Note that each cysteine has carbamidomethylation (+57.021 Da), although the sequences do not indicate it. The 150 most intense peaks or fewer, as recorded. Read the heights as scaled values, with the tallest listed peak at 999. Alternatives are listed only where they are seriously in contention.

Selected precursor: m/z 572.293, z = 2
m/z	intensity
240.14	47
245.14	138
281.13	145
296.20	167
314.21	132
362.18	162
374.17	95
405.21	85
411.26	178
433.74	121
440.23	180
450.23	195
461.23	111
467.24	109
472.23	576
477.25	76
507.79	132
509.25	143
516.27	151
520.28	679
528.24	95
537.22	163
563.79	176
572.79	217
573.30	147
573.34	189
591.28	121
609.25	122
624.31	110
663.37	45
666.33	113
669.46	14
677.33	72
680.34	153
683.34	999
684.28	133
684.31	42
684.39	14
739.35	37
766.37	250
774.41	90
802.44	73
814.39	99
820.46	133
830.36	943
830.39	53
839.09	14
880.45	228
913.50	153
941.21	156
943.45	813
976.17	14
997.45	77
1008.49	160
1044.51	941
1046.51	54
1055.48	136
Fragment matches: 683.34: y5, 830.36: y6, 1044.51: y8, 943.45: y7, 520.28: y4, 472.23: y7 2+, 766.37: y6-CH4SO, 563.79: prec-NH3 2+, 296.20: b3-H2O, 314.21: b3, 666.33: y5-NH3, 461.23: b4, 624.31: b5, 374.17: int. PFE, 405.21: y3-H2O, 997.45: b8
Match: VTIM(ox)YPFEK (99%)
Modifications: oxidation on M4
Explained intensity: 57%
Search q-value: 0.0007
Protein: NADH:ubiquinone oxidoreductase subunit 8 (CHLRE_12g496750v5, Q6V9B1)
Location: 101-109

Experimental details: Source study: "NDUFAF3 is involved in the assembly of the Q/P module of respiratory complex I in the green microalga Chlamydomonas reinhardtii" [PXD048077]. Biological source: Chlamydomonas reinhardtii. Experimental condition: material: purified mitochondria; extract: immunoprecipitation eluate. Enzyme used for proteolysis: trypsin. The peptides were measured on Q Exactive.